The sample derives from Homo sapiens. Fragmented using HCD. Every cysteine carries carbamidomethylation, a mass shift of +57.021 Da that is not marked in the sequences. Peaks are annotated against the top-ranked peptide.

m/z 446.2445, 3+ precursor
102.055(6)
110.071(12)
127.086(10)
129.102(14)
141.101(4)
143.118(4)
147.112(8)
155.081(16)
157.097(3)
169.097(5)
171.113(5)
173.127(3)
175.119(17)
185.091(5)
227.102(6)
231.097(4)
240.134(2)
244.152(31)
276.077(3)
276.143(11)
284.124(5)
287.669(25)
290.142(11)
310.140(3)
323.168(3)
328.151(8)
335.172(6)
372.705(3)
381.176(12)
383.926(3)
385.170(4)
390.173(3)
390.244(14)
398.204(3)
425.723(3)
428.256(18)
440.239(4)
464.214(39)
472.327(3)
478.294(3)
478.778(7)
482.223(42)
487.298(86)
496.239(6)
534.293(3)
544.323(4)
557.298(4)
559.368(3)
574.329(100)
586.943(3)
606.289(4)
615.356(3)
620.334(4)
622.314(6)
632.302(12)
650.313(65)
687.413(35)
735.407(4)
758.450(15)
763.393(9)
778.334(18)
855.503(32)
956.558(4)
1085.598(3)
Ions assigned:
- y1, 175.119
- y3, 390.244
- y4, 487.298
- y4^2+, 244.152
- y5, 574.329
- y5^2+, 287.669
- y6, 687.413
- y7, 758.450
- y8, 855.503
- y8^2+, 428.256
- y9, 956.558
- y9^2+, 478.778
- y10, 1085.598
- y12^2+, 620.334
- b2, 155.081
- b4, 381.176
- b5, 482.223
- b7, 650.313
- b8, 763.393
- y5-NH3, 557.298
- y10-H2O^2+, 534.293
- b5-H2O, 464.214
- b7-H2O, 632.302
- a2, 127.086
- a7, 622.314
- a8, 735.407
- parent-H2O^3+, 440.239
- int(PA-CO), 141.101
- int(SP-CO), 157.097
- int(PA), 169.097
- int(SP), 185.091
- int(PE), 227.102
- int(ET), 231.097
- int(GPE), 284.124
- int(PET-H2O), 310.140
- int(PET), 328.151
- int(GPET), 385.170
- int(PETPA), 496.239
- imm. E, 102.055
Match: PGPETPAISPSKR
P(correct): 99%
Modified residues: none | Chemical formula: C58H97N17O19 | Calculated monoisotopic mass: 1335.7147 Da | Precursor mass error: -2.2 ppm | Bonds covered: 11 of 12 | From protein: Deoxyuridine 5'-triphosphate nucleotidohydrolase, mitochondrial (DUT, P33316) | Location: 91-103 | Species: Homo sapiens | Observed mass: 1335.712 Da | Order not fixed by the main ion series: S11-K12